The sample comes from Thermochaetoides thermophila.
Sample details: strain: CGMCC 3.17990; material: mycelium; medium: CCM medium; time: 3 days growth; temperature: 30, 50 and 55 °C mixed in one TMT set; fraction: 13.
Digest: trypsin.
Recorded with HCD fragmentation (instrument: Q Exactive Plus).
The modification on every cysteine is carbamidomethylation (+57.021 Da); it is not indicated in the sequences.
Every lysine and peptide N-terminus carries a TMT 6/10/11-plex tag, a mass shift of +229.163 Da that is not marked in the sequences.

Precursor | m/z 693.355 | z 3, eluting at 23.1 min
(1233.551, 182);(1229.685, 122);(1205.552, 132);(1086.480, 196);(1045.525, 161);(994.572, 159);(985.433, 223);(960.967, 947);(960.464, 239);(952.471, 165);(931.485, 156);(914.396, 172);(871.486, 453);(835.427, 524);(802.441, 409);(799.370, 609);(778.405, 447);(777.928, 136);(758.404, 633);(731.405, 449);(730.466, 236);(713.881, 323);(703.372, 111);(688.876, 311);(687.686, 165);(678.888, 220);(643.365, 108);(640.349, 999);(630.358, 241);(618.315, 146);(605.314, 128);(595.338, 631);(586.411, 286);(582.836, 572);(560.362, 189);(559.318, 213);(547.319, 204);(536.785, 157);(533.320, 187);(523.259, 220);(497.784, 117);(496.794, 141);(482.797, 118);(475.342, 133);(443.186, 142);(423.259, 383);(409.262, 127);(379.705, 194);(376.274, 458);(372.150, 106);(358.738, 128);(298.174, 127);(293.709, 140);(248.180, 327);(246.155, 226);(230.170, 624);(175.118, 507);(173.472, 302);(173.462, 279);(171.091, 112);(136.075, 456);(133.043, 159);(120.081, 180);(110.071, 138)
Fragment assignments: 175.118 y1 +R, 246.155 y2 +A, 523.259 y4 +NY, 799.370 y6 +FE, 914.396 y7 +D, 985.433 y8 +A, 1086.480 y9 +T, 1233.551 y10 +F, 358.738 b2^2 +KE, 423.259 b3^2 +E, 496.794 b4^2 +F, 547.319 b5^2 +T, 582.836 b6^2 +A, 640.349 b7^2 +D, 713.881 b8^2 +F, 778.405 b9^2 +E, 835.427 b10^2 +N, 952.471 b12^2 +YA, 687.686 p-17^3, 120.081 imm. F, 136.075 imm. Y, 230.170 intact tag
Possible identities: {"KEEFTADFENYAR": "secure"}
Molecular formula: C88[13C]8H142N20[15N]2O29
Calculated mass: 2077.0522 Da
Protein match: beta-glucosidase (CTHT_0070390, G0SHK8)
Location: 137-149
Protein's organism: Chaetomium thermophilum
Stretches of unproven order: K1-E2